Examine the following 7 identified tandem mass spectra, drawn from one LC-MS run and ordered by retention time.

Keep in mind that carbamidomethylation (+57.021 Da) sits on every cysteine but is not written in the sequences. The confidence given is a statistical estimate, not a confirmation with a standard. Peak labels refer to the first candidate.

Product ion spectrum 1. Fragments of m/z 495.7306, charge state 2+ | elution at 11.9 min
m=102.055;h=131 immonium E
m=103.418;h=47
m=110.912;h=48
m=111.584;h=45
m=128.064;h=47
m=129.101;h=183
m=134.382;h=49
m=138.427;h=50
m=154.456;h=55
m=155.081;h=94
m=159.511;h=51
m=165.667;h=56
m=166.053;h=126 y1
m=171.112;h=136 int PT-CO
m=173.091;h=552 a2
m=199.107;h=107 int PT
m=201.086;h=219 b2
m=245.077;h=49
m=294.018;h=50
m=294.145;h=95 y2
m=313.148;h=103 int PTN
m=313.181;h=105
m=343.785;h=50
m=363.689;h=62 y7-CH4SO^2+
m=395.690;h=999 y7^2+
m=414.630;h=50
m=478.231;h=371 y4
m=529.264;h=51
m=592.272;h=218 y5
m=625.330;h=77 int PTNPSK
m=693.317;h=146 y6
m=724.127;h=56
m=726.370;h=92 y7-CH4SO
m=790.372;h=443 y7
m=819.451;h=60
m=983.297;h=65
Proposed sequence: AEPTNPSKM[Oxidation] - firm
Modified residues: oxidation on M9

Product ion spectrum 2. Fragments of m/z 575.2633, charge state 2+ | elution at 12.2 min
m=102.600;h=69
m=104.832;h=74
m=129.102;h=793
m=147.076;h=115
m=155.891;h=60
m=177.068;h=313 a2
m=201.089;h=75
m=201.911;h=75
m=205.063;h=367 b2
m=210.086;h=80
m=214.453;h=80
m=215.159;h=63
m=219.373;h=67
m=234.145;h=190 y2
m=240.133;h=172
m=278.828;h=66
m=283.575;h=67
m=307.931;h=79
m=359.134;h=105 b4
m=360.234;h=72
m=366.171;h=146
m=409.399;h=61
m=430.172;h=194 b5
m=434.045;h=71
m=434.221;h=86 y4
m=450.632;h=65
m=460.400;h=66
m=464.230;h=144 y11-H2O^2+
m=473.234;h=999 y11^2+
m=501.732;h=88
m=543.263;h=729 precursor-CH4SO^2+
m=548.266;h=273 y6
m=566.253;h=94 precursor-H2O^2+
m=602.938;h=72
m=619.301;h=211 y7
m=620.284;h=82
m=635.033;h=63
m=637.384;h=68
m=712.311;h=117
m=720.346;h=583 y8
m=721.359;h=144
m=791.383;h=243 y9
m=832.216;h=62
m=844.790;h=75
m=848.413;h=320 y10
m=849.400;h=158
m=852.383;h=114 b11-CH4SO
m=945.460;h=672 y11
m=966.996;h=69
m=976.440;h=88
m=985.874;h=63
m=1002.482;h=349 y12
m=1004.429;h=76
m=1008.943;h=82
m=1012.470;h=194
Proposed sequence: M[Oxidation]GPGATAGGAEKS - firm
Modified residues: oxidation on M1

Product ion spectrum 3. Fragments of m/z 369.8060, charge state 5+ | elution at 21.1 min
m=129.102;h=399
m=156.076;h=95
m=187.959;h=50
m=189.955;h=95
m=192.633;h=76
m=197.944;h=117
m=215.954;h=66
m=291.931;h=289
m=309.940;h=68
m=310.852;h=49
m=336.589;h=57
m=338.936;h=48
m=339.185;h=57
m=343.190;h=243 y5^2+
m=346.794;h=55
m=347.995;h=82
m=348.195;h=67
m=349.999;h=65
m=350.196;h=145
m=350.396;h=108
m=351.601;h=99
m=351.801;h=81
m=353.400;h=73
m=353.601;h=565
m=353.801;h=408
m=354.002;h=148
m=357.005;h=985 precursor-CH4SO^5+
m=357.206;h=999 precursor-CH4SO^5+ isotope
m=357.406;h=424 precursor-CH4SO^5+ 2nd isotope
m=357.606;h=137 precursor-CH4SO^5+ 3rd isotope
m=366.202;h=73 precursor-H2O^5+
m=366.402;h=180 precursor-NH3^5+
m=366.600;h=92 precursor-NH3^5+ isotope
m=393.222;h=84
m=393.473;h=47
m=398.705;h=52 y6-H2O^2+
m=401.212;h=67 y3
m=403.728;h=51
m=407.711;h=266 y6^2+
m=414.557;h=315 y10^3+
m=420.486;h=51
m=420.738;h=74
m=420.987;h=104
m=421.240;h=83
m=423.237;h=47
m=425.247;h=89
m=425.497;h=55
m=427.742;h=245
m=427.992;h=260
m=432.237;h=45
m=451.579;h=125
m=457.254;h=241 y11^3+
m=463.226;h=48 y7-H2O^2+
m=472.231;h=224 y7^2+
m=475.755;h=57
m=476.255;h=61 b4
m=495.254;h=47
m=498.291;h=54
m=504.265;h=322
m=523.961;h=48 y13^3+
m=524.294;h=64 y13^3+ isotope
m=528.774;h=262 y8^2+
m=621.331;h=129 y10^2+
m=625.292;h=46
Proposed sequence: M[Oxidation]KSIKGKLEEQRPER - firm
Modified residues: oxidation on M1

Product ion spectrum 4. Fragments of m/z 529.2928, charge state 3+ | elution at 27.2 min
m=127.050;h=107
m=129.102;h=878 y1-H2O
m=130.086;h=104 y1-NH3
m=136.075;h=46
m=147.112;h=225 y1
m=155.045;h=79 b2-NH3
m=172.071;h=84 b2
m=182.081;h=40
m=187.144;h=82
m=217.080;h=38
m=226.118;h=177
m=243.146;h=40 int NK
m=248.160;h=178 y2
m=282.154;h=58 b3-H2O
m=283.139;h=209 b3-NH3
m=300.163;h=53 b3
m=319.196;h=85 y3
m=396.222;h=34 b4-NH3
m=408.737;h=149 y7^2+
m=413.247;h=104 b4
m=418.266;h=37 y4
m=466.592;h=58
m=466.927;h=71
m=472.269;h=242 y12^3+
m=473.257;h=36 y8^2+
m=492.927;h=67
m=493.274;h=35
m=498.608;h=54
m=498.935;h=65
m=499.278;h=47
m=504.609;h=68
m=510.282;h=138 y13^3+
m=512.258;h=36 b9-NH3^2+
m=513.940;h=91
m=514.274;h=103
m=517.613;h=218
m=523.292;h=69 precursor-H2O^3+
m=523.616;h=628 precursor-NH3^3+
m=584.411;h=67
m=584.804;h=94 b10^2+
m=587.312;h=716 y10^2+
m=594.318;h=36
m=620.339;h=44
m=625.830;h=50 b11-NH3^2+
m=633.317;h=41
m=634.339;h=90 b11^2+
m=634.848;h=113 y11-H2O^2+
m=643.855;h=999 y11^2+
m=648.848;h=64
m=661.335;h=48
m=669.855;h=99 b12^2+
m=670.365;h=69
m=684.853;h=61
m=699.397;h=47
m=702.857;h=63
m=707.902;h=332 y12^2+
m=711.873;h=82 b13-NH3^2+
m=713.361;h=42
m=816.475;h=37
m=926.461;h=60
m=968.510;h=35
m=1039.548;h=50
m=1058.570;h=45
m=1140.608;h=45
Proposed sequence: GNKIDLENRQVATK - firm
Modified residues: none

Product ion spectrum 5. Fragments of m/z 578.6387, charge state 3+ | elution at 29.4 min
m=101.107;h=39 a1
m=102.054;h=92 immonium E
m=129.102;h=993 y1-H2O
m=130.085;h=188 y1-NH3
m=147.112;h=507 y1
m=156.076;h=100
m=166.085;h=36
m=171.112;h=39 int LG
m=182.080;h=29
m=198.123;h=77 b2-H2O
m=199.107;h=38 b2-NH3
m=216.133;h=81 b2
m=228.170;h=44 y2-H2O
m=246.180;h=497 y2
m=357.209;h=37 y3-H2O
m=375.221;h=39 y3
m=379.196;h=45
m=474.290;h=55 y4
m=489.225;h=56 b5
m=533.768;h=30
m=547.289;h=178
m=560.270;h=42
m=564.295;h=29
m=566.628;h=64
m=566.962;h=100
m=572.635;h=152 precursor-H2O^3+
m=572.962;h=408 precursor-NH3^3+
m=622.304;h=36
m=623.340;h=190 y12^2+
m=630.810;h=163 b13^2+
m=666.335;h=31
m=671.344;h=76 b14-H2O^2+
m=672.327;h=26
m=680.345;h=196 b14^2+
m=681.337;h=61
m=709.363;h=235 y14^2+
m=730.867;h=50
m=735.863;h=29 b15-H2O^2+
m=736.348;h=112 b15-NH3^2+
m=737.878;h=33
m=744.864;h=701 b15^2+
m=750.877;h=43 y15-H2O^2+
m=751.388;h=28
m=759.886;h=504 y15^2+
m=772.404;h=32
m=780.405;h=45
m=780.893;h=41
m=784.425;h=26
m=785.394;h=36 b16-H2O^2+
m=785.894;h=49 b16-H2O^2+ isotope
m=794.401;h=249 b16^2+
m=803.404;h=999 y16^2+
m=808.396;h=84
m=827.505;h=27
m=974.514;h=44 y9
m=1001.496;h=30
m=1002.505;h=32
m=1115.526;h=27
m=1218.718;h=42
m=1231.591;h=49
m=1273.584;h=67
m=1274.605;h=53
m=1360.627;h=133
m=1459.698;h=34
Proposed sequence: KSTGDGTLGRASEVEVK - firm
Modified residues: none

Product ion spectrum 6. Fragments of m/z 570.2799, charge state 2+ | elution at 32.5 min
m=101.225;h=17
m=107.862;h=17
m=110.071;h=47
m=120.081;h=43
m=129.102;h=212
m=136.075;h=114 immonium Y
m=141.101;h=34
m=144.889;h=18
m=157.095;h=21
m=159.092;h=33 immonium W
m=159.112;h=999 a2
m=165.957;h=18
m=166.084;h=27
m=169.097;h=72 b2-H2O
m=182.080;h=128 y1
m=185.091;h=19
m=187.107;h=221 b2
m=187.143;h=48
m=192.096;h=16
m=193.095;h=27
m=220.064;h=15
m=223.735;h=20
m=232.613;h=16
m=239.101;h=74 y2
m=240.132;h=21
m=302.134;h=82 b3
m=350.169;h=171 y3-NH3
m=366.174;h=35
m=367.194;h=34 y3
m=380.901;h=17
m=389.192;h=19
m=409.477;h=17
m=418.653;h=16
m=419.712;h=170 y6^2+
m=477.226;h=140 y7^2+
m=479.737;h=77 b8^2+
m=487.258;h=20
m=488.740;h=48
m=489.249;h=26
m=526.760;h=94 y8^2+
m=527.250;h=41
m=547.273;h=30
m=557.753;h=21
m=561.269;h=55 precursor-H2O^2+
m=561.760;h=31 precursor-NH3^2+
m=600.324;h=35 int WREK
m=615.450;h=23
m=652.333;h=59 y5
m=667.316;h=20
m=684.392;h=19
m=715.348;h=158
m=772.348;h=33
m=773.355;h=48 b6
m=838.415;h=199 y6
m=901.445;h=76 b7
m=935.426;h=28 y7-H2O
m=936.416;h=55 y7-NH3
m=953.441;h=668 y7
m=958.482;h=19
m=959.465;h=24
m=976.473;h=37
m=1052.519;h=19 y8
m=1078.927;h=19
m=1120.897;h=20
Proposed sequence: SVDWREKGY - firm
Modified residues: none

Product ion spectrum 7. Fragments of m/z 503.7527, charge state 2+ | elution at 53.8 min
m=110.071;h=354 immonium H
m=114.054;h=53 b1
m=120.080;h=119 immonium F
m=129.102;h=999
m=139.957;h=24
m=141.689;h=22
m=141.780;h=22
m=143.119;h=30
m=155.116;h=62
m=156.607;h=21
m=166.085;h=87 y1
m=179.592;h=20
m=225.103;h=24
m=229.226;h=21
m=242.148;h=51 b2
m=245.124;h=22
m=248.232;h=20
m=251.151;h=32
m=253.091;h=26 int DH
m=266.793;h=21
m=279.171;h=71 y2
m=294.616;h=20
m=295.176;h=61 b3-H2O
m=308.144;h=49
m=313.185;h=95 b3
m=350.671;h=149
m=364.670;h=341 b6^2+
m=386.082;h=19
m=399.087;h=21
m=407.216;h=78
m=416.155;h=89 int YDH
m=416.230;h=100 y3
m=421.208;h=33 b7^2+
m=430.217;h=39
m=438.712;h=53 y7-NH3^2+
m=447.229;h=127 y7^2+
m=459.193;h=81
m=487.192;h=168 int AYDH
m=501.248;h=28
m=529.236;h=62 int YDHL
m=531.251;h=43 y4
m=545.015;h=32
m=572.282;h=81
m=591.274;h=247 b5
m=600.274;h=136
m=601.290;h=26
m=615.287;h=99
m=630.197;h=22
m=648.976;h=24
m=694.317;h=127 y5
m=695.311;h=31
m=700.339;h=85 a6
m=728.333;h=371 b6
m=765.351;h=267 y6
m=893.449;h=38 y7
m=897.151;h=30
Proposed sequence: [Acetyl]-AKAYDHLF - firm
Modified residues: acetylation on the N-terminus

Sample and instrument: The sample was obtained from Homo sapiens. Fragmentation was carried out by HCD.